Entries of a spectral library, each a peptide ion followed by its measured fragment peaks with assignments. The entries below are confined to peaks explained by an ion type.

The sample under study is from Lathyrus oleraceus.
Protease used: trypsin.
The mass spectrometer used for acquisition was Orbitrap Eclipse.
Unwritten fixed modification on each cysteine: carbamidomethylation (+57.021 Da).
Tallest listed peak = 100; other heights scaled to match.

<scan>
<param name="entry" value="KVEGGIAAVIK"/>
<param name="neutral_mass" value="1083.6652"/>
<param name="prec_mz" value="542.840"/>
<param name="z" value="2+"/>
<masses>84.044 84.081 86.096 101.107 129.102 130.086 147.113 200.176 210.160 211.144 228.171 242.186 260.197 339.203 357.214 359.266 363.711 430.303 471.256 501.340 533.836 534.327 584.337 655.378 671.445 698.420 709.390 726.414 728.466 797.484 808.453 825.482 839.497 857.508 938.564 956.576</masses>
<heights>2 61 18 4 100 14 27 3 5 4 9 3 23 4 5 6 4 7 4 8 2 19 5 8 5 2 3 25 25 5 2 35 7 70 9 31</heights>
<label>"immonium E-H2O" "immonium K-NH3" "immonium L/I" "a1+" "y1-H2O+" "y1-NH3+" "y1+" "a2+" "b2-H2O+" "b2-NH3+" "b2+" "y2-H2O+" "y2+" "b3-H2O+" "b3+" "y3+" "b8++" "y4+" "b5+" "y5+" "p-H2O++" "p-NH3++" "b6+" "b7+" "y7+" "a8+" "b8-NH3+" "b8+" "y8+" "a9+" "b9-NH3+" "b9+" "y9-H2O+" "y9+" "b10+" "y10+"</label>
</scan>
Estimated probability: 99%

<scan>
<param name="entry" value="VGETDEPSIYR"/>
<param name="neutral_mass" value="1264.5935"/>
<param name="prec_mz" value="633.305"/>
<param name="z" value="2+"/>
<masses>102.055 129.102 136.075 157.097 159.076 175.119 185.092 187.071 213.087 217.082 231.098 245.077 258.145 270.109 286.140 288.119 318.180 321.156 328.115 338.183 346.125 369.177 387.187 403.147 451.267 484.206 502.215 538.299 574.766 613.246 617.341 618.324 624.303 631.258 635.352 746.385 764.394 879.420 962.459 980.467 1091.499 1109.510 1148.519 1166.530</masses>
<heights>6 6 2 12 3 7 3 9 3 4 2 3 3 4 9 6 5 2 3 10 5 2 3 3 3 3 3 6 6 2 2 4 3 2 100 6 36 38 3 41 3 7 4 26</heights>
<label>"immonium E" "a2+" "immonium Y" "b2+" "GE-CO internal" "y1+" "PS internal" "GE internal" "ET-H2O internal" "TD internal" "ET internal" "DE internal" "a3+" "GET-H2O internal" "b3+" "GET internal" "y5++" "y2-NH3+" "ETD-H2O internal" "y2+" "ETD internal" "b4-H2O+" "b4+" "GETD internal" "y3+" "b5-H2O+" "b5+" "y4+" "y10-H2O++" "b6-H2O+" "y5-H2O+" "y5-NH3+" "p-H2O++" "b6+" "y5+" "y6-H2O+" "y6+" "y7+" "y8-H2O+" "y8+" "b10+" "y9+" "y10-H2O+" "y10+"</label>
</scan>
Estimated probability: 99%